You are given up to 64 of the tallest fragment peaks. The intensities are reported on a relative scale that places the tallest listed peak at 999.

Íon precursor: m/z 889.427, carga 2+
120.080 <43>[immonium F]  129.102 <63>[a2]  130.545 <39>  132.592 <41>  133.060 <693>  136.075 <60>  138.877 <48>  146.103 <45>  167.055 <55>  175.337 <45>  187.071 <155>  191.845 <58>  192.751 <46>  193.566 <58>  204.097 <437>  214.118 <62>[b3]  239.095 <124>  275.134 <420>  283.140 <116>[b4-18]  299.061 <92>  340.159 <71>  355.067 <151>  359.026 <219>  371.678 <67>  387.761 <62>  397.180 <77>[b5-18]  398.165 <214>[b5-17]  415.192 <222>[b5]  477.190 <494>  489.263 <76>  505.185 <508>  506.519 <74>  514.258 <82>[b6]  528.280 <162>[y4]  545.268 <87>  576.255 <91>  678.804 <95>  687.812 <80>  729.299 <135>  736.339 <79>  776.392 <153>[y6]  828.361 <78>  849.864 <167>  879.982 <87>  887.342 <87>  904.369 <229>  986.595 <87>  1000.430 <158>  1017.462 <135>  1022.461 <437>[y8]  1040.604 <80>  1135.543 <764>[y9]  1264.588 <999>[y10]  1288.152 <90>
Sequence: VGGSNVELMDTFSFFK (prob. 90%)
Modified residues: none | Elemental formula: C81H120N18O25S | Intensity explained: 36% | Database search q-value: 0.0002 | Observed mass: 1776.839 Da | Stretches of unproven order: V1-G3, S4-N5, M9-D10, T11-F12, S13-K16

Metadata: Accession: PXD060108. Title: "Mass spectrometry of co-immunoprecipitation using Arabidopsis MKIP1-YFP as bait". Biological source: Arabidopsis thaliana. The sample: strain: Col-0; extract: anti-YFP co-immunoprecipitate. The protease here was trypsin. Instrument of acquisition: Q Exactive. Fragment peaks have been charge-reduced to 1+ wherever their charge could be determined.